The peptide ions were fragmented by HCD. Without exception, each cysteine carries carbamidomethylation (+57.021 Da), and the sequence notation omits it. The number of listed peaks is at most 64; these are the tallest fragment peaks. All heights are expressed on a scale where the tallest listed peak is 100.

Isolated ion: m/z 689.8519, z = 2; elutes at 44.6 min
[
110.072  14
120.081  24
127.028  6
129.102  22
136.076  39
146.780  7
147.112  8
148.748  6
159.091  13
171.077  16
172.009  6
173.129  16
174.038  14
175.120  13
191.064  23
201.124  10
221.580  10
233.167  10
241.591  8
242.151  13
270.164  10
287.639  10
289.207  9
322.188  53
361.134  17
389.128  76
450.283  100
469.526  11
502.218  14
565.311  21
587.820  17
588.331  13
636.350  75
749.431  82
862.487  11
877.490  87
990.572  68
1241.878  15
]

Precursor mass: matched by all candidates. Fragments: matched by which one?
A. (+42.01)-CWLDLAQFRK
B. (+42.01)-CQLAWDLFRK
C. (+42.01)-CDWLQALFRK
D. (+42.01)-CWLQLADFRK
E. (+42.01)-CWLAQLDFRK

Answer: D ((+42.01)-CWLQLADFRK).

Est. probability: 0.99
Peak annotations:
147.112,y1
450.283,y3
565.311,y4
636.350,y5
749.431,y6
877.490,y7
990.572,y8
389.128,b2
502.218,b3
129.102,y1-18
361.134,a2
242.151,internal LQ
120.081,F immonium
159.091,W immonium